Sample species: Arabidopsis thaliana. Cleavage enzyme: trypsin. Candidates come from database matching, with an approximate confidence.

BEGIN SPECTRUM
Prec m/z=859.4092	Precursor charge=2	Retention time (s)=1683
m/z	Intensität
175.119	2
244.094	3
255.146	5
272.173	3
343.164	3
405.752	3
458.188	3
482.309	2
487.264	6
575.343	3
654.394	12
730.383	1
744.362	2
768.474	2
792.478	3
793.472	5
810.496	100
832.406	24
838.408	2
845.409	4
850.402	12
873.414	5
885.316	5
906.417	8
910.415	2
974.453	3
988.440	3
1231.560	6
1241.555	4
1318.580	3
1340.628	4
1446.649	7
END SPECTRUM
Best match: SSSVVNRDEQESQPR [very strong, 99%]
Elemental formula: C67H112N24O29; Monoisotopic mass: 1716.8027 Da; Precursor mass error: +0.7 ppm; Intensity explained: 31%; Backbone bonds with an ion: 7 of 14; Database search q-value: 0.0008; Observed mass: 1716.804 Da; Specificity: one end was not made by the enzyme
Annotation:
m/z 850.402: precursor-H2O(2+)
m/z 1446.649: b13
m/z 487.264: y4
m/z 1231.560: b11
m/z 873.414: y7
m/z 255.146: y2-NH3
m/z 845.409: b8
m/z 1340.628: y11-NH3
m/z 1241.555: y10-NH3
m/z 988.440: y8
m/z 244.094: b3-H2O
m/z 343.164: b4-H2O
m/z 272.173: y2
m/z 1318.580: b12
m/z 974.453: b9
m/z 744.362: y6
m/z 175.119: y1
m/z 730.383: b7